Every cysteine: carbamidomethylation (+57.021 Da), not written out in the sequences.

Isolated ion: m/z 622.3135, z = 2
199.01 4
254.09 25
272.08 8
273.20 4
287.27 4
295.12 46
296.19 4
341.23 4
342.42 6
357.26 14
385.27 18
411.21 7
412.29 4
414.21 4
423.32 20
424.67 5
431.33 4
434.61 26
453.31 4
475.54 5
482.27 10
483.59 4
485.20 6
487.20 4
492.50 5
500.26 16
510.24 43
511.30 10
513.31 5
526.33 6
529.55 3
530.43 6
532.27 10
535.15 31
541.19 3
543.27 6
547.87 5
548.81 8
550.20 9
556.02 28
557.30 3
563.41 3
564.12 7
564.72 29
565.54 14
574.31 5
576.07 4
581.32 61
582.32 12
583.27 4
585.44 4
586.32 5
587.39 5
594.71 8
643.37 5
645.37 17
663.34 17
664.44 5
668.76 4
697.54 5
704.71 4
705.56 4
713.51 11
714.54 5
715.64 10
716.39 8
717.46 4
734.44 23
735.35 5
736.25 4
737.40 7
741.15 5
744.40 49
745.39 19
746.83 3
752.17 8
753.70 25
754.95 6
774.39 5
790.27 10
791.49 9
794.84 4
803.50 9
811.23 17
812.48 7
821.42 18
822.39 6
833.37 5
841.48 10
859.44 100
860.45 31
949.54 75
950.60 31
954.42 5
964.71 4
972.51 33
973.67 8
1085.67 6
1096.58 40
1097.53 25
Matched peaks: 295.12 [y2 +FE] | 423.32 [y3 +K] | 510.24 [y4 +S] | 581.32 [y5 +A] | 744.40 [y6 +Y] | 859.44 [y7 +D] | 972.51 [y8 +I] | 1085.67 [y9 +L] | 385.27 [b4] | 500.26 [b5 +D] | 663.34 [b6 +Y] | 734.44 [b7 +A] | 821.42 [b8 +S] | 949.54 [b9 +K] | 1096.58 [b10 +F] | 954.42 [y8-H2O] | 254.09 [b3-H2O] | 482.27 [b5-H2O] | 645.37 [b6-H2O] | 716.39 [b7-H2O] | 803.50 [b8-H2O] | 357.26 [a4] | 511.30 [y4 13C] | 582.32 [y5 13C] | 664.44 [b6 13C] | 717.46 [b7-H2O 13C] | 735.35 [b7 13C] | 745.39 [y6 13C] | 822.39 [b8 13C] | 860.45 [y7 13C] | 950.60 [b9 13C] | 973.67 [y8 13C] | 1097.53 [b10 13C]
Interpretation: ASLIDYASKFE - firm, 99%
Modifications: none; Precursor error: -0.6 ppm; Intensity explained: 62%; Cleavages seen: 9 of 10; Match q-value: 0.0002; Protein match: Histidinol dehydrogenase (his2, Q9P777); Residues: 52-62; Organism: Schizosaccharomyces pombe; Observed mass: 1242.612 Da; Stretches of unproven order: A1-S2

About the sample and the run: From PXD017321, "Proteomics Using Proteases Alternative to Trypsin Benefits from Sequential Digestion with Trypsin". The material is from Schizosaccharomyces pombe OY26. Sample details: strain: oy26; material: whole cell lysate; extract: in-gel digest with GluC. The digest was prepared with Glu-C. Setup: LTQ Orbitrap Elite, CID. MS2 resolution: low (0.5 m/z tolerance).